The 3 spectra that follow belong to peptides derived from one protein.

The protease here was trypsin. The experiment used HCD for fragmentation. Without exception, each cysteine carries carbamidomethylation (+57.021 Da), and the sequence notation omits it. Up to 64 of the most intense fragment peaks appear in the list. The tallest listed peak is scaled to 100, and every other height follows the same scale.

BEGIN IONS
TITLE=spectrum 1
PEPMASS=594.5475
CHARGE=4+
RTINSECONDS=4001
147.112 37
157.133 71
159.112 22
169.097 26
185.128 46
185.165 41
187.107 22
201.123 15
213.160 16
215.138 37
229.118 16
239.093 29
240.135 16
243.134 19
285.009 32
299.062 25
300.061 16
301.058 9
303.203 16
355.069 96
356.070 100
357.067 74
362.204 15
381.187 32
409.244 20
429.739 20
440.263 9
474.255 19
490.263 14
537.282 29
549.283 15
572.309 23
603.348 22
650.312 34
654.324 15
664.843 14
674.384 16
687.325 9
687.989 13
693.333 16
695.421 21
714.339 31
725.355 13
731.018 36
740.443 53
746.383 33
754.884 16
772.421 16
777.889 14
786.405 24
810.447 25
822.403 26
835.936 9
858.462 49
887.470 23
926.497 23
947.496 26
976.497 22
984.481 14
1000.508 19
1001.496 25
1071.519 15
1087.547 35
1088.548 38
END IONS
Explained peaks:
157.133 → a2
185.128 → b2
147.112 → y1
731.018 → y20^3
650.312 → y18^3
947.496 → y9
810.447 → y8
695.421 → y7
409.244 → b4-18
474.255 → y9^2
754.884 → y14^2
303.203 → y3
693.333 → y19^3
549.283 → y15^3
664.843 → y13-17^2
440.263 → y4
Sequences that fit:
  ALLESSEHYQAAQHDLAAHGVK	near certain, 99%

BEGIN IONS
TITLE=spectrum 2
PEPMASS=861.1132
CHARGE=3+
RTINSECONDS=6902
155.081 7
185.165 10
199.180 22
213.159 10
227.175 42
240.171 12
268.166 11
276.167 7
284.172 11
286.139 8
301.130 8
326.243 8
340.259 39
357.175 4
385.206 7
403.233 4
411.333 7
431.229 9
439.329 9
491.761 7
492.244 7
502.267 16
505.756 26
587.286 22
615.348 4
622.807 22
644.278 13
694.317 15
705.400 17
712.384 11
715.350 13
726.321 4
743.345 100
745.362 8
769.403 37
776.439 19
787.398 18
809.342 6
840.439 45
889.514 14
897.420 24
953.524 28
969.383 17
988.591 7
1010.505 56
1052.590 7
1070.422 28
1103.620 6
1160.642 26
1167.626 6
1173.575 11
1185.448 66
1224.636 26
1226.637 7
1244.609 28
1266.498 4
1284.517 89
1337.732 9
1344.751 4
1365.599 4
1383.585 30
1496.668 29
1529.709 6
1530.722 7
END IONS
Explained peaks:
743.345 → b6
1010.505 → b9
840.439 → y8
769.403 → y7
1244.609 → b11
953.524 → y9
1224.636 → y12
505.756 → b9^2
1160.642 → y12-64
897.420 → b8
587.286 → b10^2
622.807 → b11^2
776.439 → y8-64
705.400 → y7-64
502.267 → int PGIYA
644.278 → b5
715.350 → a6
1173.575 → b10
712.384 → y6
284.172 → y2
268.166 → int PGI
213.159 → int VI
185.165 → int VI-28
431.229 → int PGIY
1337.732 → y13
301.130 → b2
286.139 → int IGD
1052.590 → y10
988.591 → y10-64
155.081 → int PG
385.206 → y7^2
1103.620 → y11-64
1167.626 → y11
357.175 → int AIGD
726.321 → b6-17
615.348 → int PGIYAI
Sequences that fit:
  HYQTNVPGIYAIGDVIAGPM[Oxidation]LAHK	near certain, 99%

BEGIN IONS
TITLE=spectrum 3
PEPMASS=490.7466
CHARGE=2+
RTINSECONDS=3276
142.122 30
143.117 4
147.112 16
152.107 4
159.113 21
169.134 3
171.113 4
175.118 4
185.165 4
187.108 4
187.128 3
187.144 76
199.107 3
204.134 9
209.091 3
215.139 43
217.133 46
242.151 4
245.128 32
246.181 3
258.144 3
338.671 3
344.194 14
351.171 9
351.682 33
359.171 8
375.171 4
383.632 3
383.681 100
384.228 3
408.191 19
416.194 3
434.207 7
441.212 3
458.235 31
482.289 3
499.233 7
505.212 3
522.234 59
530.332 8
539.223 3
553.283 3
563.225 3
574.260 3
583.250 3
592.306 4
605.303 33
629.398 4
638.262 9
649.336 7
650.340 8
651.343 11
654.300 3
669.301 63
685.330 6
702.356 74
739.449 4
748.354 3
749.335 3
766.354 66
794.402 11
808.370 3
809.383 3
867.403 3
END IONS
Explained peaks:
383.681 → y7^2
187.144 → a2
702.356 → y7-64
766.354 → y7
669.301 → y6
522.234 → y5
217.133 → int PF-28
215.139 → b2
605.303 → y6-64
351.682 → y7-64^2
245.128 → int PF
458.235 → y5-64
408.191 → y4
147.112 → y1
344.194 → y4-64
204.134 → y2
351.171 → y3
359.171 → int PFN
434.207 → y8^2
187.108 → y2-17
171.113 → int TP-28
375.171 → y7-17^2
749.335 → y7-17
867.403 → y8
505.212 → y5-17
563.225 → int PFNGM[Oxidation]
416.194 → int PFNG
199.107 → int TP
Sequences that fit:
  ITPFNGM[Oxidation]GK	near certain, 99%

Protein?
Dihydrolipoyl dehydrogenase (B9G79_05640, A0A1Z3N6K9, Bdellovibrio bacteriovorus).

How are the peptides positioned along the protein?
ALLESSEHYQAAQHDLAAHGVK (54-75), ITPFNGMGK (110-118), HYQTNVPGIYAIGDVIAGPMLAHK (303-326).

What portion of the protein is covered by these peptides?
The peptides include 55 of the 469 residues of the protein (12%).